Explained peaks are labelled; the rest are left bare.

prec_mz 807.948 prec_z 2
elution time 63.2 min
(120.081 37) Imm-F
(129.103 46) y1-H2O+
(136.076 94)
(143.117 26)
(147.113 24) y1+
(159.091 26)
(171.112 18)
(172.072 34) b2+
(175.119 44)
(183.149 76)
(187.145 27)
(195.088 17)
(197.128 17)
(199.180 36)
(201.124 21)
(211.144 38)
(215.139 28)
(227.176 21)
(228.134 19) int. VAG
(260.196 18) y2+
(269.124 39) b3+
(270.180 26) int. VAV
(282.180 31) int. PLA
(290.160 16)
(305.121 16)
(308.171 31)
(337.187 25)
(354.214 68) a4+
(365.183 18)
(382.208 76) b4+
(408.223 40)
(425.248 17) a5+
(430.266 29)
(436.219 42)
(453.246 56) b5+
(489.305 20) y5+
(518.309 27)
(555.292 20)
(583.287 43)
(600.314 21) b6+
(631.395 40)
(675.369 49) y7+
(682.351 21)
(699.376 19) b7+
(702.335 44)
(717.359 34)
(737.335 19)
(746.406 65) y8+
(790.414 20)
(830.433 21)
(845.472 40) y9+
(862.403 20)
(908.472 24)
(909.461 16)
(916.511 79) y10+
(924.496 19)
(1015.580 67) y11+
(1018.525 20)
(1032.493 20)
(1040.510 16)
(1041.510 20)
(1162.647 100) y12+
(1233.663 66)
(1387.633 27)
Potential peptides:
#1 [+57.0215]-GGPLAFVAVAGEGTALK (0.70)
Observed mass: 1613.881 Da

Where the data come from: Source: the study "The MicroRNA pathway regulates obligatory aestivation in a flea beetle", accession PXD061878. The origin of the sample is Psylliodes chrysocephalus. Conditions of this sample: material: whole body, adult females (pool of 4). The peptides come from proteins digested with trypsin. Recorded with HCD fragmentation (instrument: Q Exactive).